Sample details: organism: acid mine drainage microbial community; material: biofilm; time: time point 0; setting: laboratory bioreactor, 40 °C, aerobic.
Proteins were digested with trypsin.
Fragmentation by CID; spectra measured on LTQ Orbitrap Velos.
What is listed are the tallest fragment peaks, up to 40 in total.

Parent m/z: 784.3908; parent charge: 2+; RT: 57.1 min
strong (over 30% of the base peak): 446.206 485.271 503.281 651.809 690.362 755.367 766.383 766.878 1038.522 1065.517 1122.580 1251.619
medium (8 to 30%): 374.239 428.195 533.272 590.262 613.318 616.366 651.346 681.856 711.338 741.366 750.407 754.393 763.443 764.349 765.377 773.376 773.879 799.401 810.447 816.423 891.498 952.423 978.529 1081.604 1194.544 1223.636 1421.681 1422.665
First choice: GMKEGSSQFIENIK - 99%
Molecular formula: C67H110N18O23S
Intensity explained: 58%
Bond coverage: 10 of 13
Fragment matches:
374.239  y3
428.195  b4-H2O
446.206  b4
485.271  y4-H2O
503.281  y4
590.262  b6
616.366  y5
681.856  y12-NH3²⁺
690.362  y12²⁺
711.338  b13²⁺
763.443  y6
891.498  y7
952.423  b9
978.529  y8
1065.517  b10
1122.580  y10
1194.544  b11
1251.619  y11
1421.681  b13